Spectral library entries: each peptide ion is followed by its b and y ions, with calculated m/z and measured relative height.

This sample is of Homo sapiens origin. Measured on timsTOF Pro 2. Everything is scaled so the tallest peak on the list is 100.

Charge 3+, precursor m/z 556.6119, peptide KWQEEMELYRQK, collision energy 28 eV
(275.171 8) <y(2)>
(315.182 8) <b(2)>
(351.166 14) <b(5) 2+>
(354.214 19) <y(5) 2+>
(418.735 8) <y(6) 2+>
(431.272 11) <y(3)>
(443.240 8) <b(3)>
(481.208 8) <b(7) 2+>
(484.255 8) <y(7) 2+>
(548.776 17) <y(8) 2+>
(572.283 28) <b(4)>
(594.336 87) <y(4)>
(613.298 29) <y(9) 2+>
(677.327 25) <y(10) 2+>
(697.332 8) <b(10) 2+>
(701.325 42) <b(5)>
(707.420 60) <y(5)>
(761.361 28) <b(11) 2+>
(770.367 100) <y(11) 2+>
(832.366 25) <b(6)>
(836.462 49) <y(6)>
(961.408 10) <b(7)>
(967.503 32) <y(7)>
(1074.492 6) <b(8)>
(1096.546 9) <y(8)>
(1225.588 12) <y(9)>
(1353.647 3) <y(10)>

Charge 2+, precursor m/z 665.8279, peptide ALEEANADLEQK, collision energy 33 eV
(314.171 89) <b(3)>
(404.214 100) <y(3)>
(443.214 70) <b(4)>
(628.294 98) <b(6)>
(632.325 83) <y(5)>
(703.362 70) <y(6)>
(817.405 34) <y(7)>
(888.442 81) <y(8)>
(1017.485 64) <y(9)>
(1056.484 57) <b(10)>
(1146.527 11) <y(10)>

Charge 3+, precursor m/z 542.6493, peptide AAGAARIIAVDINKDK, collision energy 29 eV
(249.643 31) <b(6) 2+>
(262.140 29) <y(2)>
(271.140 17) <b(4)>
(306.185 32) <b(7) 2+>
(362.727 29) <b(8) 2+>
(366.698 35) <y(6) 2+>
(390.235 22) <y(3)>
(398.245 20) <b(9) 2+>
(416.232 42) <y(7) 2+>
(451.751 34) <y(8) 2+>
(498.278 29) <b(6)>
(504.278 25) <y(4)>
(505.293 41) <b(11) 2+>
(611.362 39) <b(7)>
(617.362 74) <y(5)>
(642.885 46) <y(11) 2+>
(678.404 55) <y(12) 2+>
(713.922 35) <y(13) 2+>
(724.446 68) <b(8)>
(732.389 100) <y(6)>
(740.418 12) <b(15) 2+>
(742.433 35) <y(14) 2+>
(777.952 94) <y(15) 2+>
(795.484 52) <b(9)>
(831.457 47) <y(7)>
(894.552 31) <b(10)>
(902.494 60) <y(8)>
(1009.579 21) <b(11)>
(1015.578 11) <y(9)>
(1122.663 5) <b(12)>
(1128.662 28) <y(10)>

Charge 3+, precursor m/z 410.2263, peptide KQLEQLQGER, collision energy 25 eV
(361.183 30) <y(3)>
(489.242 41) <y(4)>
(499.287 67) <b(4)>
(602.326 35) <y(5)>
(627.346 100) <b(5)>
(740.430 26) <b(6)>

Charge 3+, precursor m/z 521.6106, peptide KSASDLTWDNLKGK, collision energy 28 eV
(280.182 65) <y(5) 2+>
(332.229 65) <y(3)>
(445.313 75) <y(4)>
(481.259 67) <y(8) 2+>
(489.230 71) <b(5)>
(559.356 100) <y(5)>
(602.314 37) <b(6)>
(674.349 48) <y(12) 2+>
(674.383 87) <y(6)>
(703.362 35) <b(7)>
(708.859 80) <b(13) 2+>
(717.865 71) <y(13) 2+>
(860.462 54) <y(7)>
(961.510 29) <y(8)>
(1004.468 18) <b(9)>
(1074.594 34) <y(9)>
(1189.621 8) <y(10)>

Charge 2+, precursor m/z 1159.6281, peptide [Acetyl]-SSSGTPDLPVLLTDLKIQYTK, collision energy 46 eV
(361.135 100) <b(4)>
(462.183 34) <b(5)>
(652.366 61) <y(5)>
(780.461 34) <y(6)>
(787.347 68) <b(8)>
(893.545 28) <y(7)>
(983.468 45) <b(10)>
(1109.620 31) <y(9)>
(1209.636 49) <b(12)>

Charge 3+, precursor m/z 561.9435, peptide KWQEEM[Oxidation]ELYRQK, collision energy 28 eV
(297.672 35) <y(4) 2+>
(354.214 79) <y(5) 2+>
(431.272 7) <y(3)>
(443.240 100) <b(3)>
(556.774 39) <y(8) 2+>
(572.283 26) <b(4)>
(594.336 77) <y(4)>
(627.279 25) <b(9) 2+>
(685.324 61) <y(10) 2+>
(701.325 78) <b(5)>
(707.420 56) <y(5)>
(769.359 53) <b(11) 2+>
(778.364 30) <y(11) 2+>
(836.462 43) <y(6)>
(848.361 35) <b(6)>
(977.403 24) <b(7)>
(983.498 26) <y(7)>
(1090.487 6) <b(8)>
(1112.541 7) <y(8)>
(1241.583 6) <y(9)>

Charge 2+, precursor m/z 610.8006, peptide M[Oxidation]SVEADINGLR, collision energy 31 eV
(235.075 26) <b(2)>
(334.143 56) <b(3)>
(345.224 24) <y(3)>
(459.267 51) <y(4)>
(463.186 33) <b(4)>
(534.223 20) <b(5)>
(572.352 52) <y(5)>
(649.250 31) <b(6)>
(687.378 70) <y(6)>
(758.416 63) <y(7)>
(876.377 14) <b(8)>
(887.458 100) <y(8)>
(986.527 40) <y(9)>
(1073.559 37) <y(10)>

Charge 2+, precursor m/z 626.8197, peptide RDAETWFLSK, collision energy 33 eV
(234.145 22) <y(2)>
(347.229 36) <y(3)>
(472.215 37) <b(4)>
(494.297 20) <y(4)>
(573.263 100) <b(5)>
(759.342 39) <b(6)>
(781.424 42) <y(6)>
(906.410 39) <b(7)>
(1019.495 48) <b(8)>
(1096.531 39) <y(9)>
(1106.526 23) <b(9)>

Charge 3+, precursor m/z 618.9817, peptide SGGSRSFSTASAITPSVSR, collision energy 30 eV
(323.680 47) <y(6) 2+>
(445.215 44) <b(5)>
(448.251 30) <y(4)>
(469.720 41) <b(10) 2+>
(532.247 36) <b(6)>
(545.299 43) <y(11) 2+>
(545.304 76) <y(5)>
(548.755 39) <b(12) 2+>
(605.297 55) <b(13) 2+>
(646.352 100) <y(6)>
(655.820 48) <b(14) 2+>
(679.316 33) <b(7)>
(759.436 34) <y(7)>
(766.348 23) <b(8)>
(830.473 25) <y(8)>
(867.396 28) <b(9)>
(917.505 34) <y(9)>
(938.433 62) <b(10)>
(1025.465 7) <b(11)>
(1096.502 38) <b(12)>
(1310.634 13) <b(14)>

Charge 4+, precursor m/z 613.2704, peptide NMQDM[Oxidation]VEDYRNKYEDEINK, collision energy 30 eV
(261.156 40) <y(2)>
(374.149 26) <b(3)>
(374.240 38) <y(3)>
(455.711 36) <y(7) 2+>
(489.176 19) <b(4)>
(503.282 33) <y(4)>
(618.309 57) <y(5)>
(636.212 17) <b(5)>
(654.831 14) <y(10) 2+>
(735.280 26) <b(6)>
(736.362 100) <y(11) 2+>
(747.352 62) <y(6)>
(770.830 41) <b(12) 2+>
(793.876 58) <y(12) 2+>
(858.397 73) <y(13) 2+>
(907.931 38) <y(14) 2+>
(910.415 45) <y(7)>
(981.449 30) <y(15) 2+>
(1038.963 34) <y(16) 2+>
(1102.992 47) <y(17) 2+>
(1152.553 23) <y(9)>

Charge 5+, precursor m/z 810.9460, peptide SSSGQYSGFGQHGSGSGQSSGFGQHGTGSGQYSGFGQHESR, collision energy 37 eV
(262.151 69) <y(2)>
(391.194 69) <y(3)>
(447.183 56) <b(5)>
(502.731 56) <y(9) 2+>
(528.253 60) <y(4)>
(584.263 100) <y(10) 2+>
(610.247 42) <b(6)>
(697.279 33) <b(7)>
(713.333 40) <y(6)>
(748.829 48) <y(14) 2+>
(827.864 38) <y(16) 2+>
(860.401 37) <y(7)>
(896.393 7) <y(17) 2+>
(917.422 21) <y(8)>
(1004.454 55) <y(9)>
(1062.468 50) <y(20) 2+>
(1086.449 17) <b(11)>
(1167.518 47) <y(10)>

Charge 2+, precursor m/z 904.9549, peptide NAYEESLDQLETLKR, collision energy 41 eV
(303.214 100) <y(2)>
(349.151 67) <b(3)>
(478.193 58) <b(4)>
(517.346 48) <y(4)>
(607.236 55) <b(5)>
(646.388 69) <y(5)>
(694.268 51) <b(6)>
(759.472 73) <y(6)>
(887.531 55) <y(7)>
(922.379 23) <b(8)>
(1002.558 58) <y(8)>
(1050.438 61) <b(9)>
(1115.642 39) <y(9)>
(1202.674 40) <y(10)>
(1331.717 43) <y(11)>
(1460.759 50) <y(12)>

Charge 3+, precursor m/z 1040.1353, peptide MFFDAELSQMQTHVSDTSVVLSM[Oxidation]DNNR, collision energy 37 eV
(482.729 64) <y(8) 2+>
(518.232 51) <y(4)>
(541.212 72) <b(4)>
(665.267 100) <y(5)>
(683.817 77) <y(12) 2+>
(752.299 80) <y(6)>
(854.375 55) <b(7)>
(865.383 64) <y(7)>
(876.890 52) <b(15) 2+>
(964.452 80) <y(8)>
(984.927 61) <b(17) 2+>
(1028.443 59) <b(18) 2+>
(1063.520 13) <y(9)>
(1069.466 60) <b(9)>
(1077.977 85) <b(19) 2+>
(1127.511 80) <b(20) 2+>
(1133.015 21) <y(20) 2+>
(1150.552 45) <y(10)>
(1184.053 22) <b(21) 2+>
(1189.557 69) <y(21) 2+>
(1227.569 19) <b(22) 2+>
(1301.087 57) <b(23) 2+>
(1472.644 30) <b(26) 2+>
(1552.727 26) <y(14)>